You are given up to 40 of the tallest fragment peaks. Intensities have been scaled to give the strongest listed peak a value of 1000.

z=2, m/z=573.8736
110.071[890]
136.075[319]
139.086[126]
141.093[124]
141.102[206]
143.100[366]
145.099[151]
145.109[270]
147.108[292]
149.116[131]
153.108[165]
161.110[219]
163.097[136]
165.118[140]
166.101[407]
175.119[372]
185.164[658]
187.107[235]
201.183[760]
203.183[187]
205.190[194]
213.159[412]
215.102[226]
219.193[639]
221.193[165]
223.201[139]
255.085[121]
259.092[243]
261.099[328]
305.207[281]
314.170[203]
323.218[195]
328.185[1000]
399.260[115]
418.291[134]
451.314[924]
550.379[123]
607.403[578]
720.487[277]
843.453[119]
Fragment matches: 185.164 is a2, 213.159 is b2, 305.207 is intact tag, 314.170 is int VDV, 328.185 is b3, 451.314 is y1, 550.379 is y2, 607.403 is y3, 720.487 is y4
Call: IVDVLGVK[iTRAQ8plex] 0.99
Mods: an iTRAQ 8-plex tag on K8; Elemental formula: C46[13C]7H95N12[15N]O14; Precursor mass error: -0.0 ppm; Share of listed intensity explained: 35%; Backbone bonds with an ion: 6 of 7; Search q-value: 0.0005; Protein: cAMP-dependent protein kinase type II-alpha regulatory subunit (A0A5B8IE44); Taxon: Ctenopharyngodon idella; Order not fixed by the main ion series: I1-V2

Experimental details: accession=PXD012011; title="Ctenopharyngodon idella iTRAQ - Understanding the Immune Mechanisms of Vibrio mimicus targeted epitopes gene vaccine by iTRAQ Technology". Organism of origin: Ctenopharyngodon idella. Digestion enzyme: trypsin. The instrument was Q Exactive.